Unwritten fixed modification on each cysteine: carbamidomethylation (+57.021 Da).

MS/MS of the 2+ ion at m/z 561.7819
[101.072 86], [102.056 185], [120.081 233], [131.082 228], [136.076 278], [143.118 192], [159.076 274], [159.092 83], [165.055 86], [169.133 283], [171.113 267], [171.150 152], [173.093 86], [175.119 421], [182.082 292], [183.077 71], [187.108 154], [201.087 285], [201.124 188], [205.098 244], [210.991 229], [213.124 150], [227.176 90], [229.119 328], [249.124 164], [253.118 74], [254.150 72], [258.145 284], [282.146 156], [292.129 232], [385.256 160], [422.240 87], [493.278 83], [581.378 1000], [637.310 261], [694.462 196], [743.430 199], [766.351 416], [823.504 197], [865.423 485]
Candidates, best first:
  SAVVEFWER [99%]
Modifications: none
Chemical formula: C52H75N13O15
Precursor mass error: -1.2 ppm
Matched intensity: 32%
Bonds covered: 5 of 8
Species: Homo sapiens
Measured neutral mass: 1121.549 Da
Termini: one end was not made by the enzyme
Explained peaks: y1 (175.119); y4 (637.310); y5 (766.351); y6 (865.423); b2 (159.076); b3 (258.145); a2 (131.082); E immonium (102.056); F immonium (120.081); W immonium (159.092)

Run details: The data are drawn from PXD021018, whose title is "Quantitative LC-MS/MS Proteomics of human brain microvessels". Taxonomy: Homo sapiens. Sample conditions: material: brain microvessels; extract: tryptic peptides (FASP). Digestion: trypsin. The spectra come from Q Exactive HF, and fragmentation was by HCD.